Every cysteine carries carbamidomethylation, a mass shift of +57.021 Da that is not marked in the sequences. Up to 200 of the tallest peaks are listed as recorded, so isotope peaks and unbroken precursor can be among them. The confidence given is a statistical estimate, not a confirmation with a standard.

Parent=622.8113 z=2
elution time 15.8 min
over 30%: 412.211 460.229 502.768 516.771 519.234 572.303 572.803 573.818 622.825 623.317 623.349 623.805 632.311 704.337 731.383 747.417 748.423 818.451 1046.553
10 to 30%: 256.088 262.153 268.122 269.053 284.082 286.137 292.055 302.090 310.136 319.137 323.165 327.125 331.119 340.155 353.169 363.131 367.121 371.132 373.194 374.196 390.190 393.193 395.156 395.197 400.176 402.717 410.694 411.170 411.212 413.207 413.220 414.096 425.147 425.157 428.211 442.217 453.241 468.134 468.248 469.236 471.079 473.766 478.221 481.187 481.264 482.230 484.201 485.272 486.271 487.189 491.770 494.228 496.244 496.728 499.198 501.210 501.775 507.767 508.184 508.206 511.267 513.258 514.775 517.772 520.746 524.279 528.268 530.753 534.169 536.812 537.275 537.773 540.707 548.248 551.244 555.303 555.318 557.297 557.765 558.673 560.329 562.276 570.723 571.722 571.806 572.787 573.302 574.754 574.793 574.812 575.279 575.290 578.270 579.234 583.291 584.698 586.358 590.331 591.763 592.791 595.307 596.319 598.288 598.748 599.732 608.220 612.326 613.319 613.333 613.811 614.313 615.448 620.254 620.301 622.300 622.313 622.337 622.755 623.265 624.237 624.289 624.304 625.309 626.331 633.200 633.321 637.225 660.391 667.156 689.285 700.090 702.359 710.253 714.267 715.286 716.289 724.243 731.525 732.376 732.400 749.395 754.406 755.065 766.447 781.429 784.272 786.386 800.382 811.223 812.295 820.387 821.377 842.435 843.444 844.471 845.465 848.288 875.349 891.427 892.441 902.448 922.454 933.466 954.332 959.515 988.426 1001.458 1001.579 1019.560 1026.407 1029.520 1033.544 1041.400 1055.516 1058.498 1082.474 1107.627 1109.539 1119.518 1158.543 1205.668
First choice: TPSN[+0.9840]LVIEENK
Est. probability: 0.45
Peak identities:
286.137	b3
496.244	b5-H2O
514.775	y9-H2O^2
519.234	y4
572.303	y10^2
572.803	y10^2 M+1
573.302	y10^2 M+2
595.307	b6-H2O
613.319	b6
613.811	p-H2O^2
614.313	p-H2O^2 M+1
622.825	p^2
731.383	y6
844.471	y7
959.515	y8
1029.520	y9-NH3
1046.553	y9

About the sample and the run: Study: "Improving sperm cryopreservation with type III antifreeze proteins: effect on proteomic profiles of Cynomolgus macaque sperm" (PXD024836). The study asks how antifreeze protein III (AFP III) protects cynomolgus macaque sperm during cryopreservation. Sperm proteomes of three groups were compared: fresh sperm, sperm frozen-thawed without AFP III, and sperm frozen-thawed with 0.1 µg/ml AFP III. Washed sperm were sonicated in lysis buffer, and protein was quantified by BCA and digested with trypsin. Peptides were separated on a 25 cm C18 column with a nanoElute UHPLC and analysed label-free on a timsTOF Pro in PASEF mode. Digestion was done with trypsin. Instrument for these spectra: timsTOF Pro.